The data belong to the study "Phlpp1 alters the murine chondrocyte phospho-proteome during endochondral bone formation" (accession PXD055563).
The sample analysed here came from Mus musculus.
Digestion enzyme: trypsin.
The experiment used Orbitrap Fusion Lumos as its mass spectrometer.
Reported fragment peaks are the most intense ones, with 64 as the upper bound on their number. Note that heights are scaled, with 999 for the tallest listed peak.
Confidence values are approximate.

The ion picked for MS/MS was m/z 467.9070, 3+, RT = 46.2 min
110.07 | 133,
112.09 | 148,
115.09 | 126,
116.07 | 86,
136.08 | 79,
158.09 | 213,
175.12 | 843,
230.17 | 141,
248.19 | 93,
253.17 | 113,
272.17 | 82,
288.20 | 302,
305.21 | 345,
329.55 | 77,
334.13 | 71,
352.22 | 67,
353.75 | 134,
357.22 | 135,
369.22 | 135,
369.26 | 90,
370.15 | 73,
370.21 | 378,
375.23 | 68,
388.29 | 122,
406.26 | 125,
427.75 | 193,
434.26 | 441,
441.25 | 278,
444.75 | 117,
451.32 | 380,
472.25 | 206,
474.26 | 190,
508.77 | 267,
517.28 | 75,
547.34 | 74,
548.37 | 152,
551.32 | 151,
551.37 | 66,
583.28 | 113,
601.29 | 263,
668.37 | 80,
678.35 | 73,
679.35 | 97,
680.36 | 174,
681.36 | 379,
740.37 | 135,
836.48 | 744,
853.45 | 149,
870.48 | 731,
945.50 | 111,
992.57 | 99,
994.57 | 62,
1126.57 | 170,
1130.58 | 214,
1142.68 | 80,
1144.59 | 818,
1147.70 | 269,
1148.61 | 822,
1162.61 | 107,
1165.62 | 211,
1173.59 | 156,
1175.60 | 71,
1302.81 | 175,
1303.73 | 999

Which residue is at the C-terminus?
Arginine, R.

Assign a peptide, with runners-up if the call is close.
(+304.21)-ELREDS(+79.97)IR - firm

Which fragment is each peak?
imm. R-NH3: 112.09
y1-NH3: 158.09
y1: 175.12
y2: 288.20
whole tag: 305.21
b3 2+: 352.22
y3-H3PO4: 357.22
a1: 406.26
b1: 434.26
y4-H3PO4: 472.25
b5 2+: 474.26
b6-H3PO4 2+: 508.77
b2: 547.34
y5-H3PO4: 601.29
y7-H3PO4: 870.48